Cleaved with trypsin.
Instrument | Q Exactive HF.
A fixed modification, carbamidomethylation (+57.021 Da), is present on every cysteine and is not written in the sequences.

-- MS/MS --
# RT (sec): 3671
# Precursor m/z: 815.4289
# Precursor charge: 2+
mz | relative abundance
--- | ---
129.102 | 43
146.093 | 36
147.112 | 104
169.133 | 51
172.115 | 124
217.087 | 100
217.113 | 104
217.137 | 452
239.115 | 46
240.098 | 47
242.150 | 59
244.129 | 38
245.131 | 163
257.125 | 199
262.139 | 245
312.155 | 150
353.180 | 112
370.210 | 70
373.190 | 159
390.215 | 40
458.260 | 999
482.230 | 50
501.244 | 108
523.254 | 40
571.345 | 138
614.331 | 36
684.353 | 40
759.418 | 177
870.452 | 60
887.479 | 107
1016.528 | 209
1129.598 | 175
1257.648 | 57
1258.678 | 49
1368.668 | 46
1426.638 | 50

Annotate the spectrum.
147.112 = y1+; 262.139 = y2+; 458.260 = y4+; 571.345 = y5+; 759.418 = y7+; 887.479 = y8+; 1016.528 = y9+; 1129.598 = y10+; 1257.648 = y11+; 245.131 = b2+; 373.190 = b3+; 501.244 = b4+; 614.331 = b5+; 129.102 = y1-H2O+; 244.129 = y2-H2O+; 870.452 = y8-NH3+; 684.353 = y12-H2O++; 217.137 = a2+; 242.150 = IQ internal; 257.125 = QQ internal; 312.155 = PVD internal; 370.210 = IQQ internal

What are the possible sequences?
MIQQLEQSTLPVDK - 99%

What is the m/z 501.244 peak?
That peak, m/z 501.244, is b4+: the first 4 residues (MIQQ), charge 1+.